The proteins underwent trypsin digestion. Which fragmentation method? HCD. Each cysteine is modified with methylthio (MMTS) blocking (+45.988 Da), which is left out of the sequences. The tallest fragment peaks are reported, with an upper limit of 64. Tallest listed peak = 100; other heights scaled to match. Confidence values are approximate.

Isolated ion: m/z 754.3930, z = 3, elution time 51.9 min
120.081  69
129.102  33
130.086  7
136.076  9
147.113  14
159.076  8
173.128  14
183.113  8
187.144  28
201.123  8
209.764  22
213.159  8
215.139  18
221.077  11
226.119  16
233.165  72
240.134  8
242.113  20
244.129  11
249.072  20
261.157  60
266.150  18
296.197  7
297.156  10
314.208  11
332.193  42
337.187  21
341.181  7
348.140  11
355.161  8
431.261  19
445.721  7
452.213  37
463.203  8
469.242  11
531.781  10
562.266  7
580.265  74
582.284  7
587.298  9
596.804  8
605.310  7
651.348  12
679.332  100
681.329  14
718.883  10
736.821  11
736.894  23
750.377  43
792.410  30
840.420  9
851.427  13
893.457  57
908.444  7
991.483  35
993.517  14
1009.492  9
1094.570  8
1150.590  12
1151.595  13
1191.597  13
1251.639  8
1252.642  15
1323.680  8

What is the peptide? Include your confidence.
IFPPAADQVATGTVTIVCVANK
Posterior probability: 99%

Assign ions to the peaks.
147.113 y1 | 332.193 y3 | 431.261 y4 | 580.265 y5 | 679.332 y6 | 792.410 y7 | 893.457 y8 | 1150.590 y11 | 1251.639 y12 | 261.157 b2 | 840.420 b8 | 129.102 y1-H2O | 130.086 y1-NH3 | 244.129 y2-NH3 | 233.165 a2 | 159.076 internal-TG | 173.128 internal-TV-CO | 183.113 internal-TV-H2O | 187.144 internal-TI-CO | 201.123 internal-TV | 213.159 internal-IV | 215.139 internal-TI | 221.077 internal-VC-CO | 240.134 internal-PAA | 249.072 internal-VC | 266.150 internal-PPA | 296.197 internal-VTI-H2O | 314.208 internal-VTI | 337.187 internal-PPAA | 348.140 internal-VCV | 355.161 internal-PAAD | 452.213 internal-PPAAD | 463.203 internal-TIVC | 582.284 internal-PAADQV | 120.081 imm F | 1151.595 y11 M+1

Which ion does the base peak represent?
The ion y6 gives the peak at m/z 679.332; it corresponds to the last 6 residues (VCVANK), charge 1+.

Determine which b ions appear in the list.
b2 and b8.

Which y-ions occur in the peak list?
y1, y3, y4, y5, y6, y7, y8, y11 and y12.

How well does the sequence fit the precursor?
The error is -1.1 ppm relative to the theoretical m/z of 754.3938.